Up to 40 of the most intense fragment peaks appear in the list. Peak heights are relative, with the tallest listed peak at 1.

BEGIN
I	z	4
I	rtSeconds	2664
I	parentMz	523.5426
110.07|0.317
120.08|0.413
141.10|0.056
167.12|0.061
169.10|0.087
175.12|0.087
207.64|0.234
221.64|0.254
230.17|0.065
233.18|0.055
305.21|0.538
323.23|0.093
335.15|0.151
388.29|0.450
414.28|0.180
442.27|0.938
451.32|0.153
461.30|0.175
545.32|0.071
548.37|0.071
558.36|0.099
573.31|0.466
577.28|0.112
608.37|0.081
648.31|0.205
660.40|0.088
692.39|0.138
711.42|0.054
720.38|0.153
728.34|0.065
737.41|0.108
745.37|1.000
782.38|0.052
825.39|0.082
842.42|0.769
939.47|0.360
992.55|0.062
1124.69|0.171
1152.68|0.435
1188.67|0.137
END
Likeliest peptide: [TMTpro]-HMFK[TMTpro]PPPALEC[Carbamidomethyl]R
Est. probability: 0.99
Modified residues: a TMTpro tag on the N-terminus, a TMTpro tag on K4 and carbamidomethylation on C11
Chemical formula: C82[13C]14H153N21[15N]4O22S2
Calculated mass: 2090.1415 Da
Error: -0.1 ppm
Share of listed intensity explained: 78%
Species: Rattus norvegicus
Termini: one end was not made by the enzyme
Stretches of unproven order: L9-E10
Fragment annotation: 110.07: imm(H), 120.08: imm(F), 141.10: int(PA-28), 169.10: int(PA), 175.12: y1, 221.64: b1^2, 305.21: intact tag, 335.15: y2, 414.28: a1, 442.27: b1, 545.32: a2, 573.31: b2, 577.28: y4, 648.31: y5, 692.39: a3, 711.42: int(MFK[TMTpro]), 720.38: b3, 728.34: y6-17, 745.37: y6, 825.39: y7-17, 842.42: y7, 939.47: y8, 1124.69: a4, 1152.68: b4

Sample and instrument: The sample was sourced from Rattus norvegicus. Experimental condition: material: hippocampus; time: aged (70 weeks old at start); tmt mix: ethanol gavage and water gavage rats; fraction: 18. The enzyme used for digestion was trypsin. The data come from Q Exactive HF.